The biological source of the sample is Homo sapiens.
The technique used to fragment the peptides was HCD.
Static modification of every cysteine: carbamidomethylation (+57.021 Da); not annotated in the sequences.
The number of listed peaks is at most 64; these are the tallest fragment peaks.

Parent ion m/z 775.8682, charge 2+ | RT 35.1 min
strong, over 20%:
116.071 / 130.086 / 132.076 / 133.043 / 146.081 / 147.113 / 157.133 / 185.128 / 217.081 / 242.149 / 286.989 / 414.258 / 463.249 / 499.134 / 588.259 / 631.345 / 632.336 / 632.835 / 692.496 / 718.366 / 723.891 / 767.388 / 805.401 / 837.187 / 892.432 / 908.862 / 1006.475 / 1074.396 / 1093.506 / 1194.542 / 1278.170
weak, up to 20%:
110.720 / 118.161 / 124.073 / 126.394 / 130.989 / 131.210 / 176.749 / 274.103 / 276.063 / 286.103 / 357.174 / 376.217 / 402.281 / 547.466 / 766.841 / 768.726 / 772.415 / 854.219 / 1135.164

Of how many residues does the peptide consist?
Length: 17 residues.

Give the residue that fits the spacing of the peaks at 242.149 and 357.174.
It works out to 115.025, which fits aspartate (D) (residue mass 115.027).

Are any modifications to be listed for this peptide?
No modification to report.

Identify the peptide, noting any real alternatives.
LAGDTSNSSSPASTGAK
Posterior probability: 99%

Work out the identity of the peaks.
y7 631.345 | y12 1093.506 | y10 892.432 | y9 805.401 | b2 185.128 | y8 718.366 | y13 1194.542 | y11 1006.475 | y5 463.249 | a2 157.133 | y1 147.113 | y1-NH3 130.086 | internal DT 217.081 | b3 242.149 | y4 376.217 | b4 357.174 | internal GDT 274.103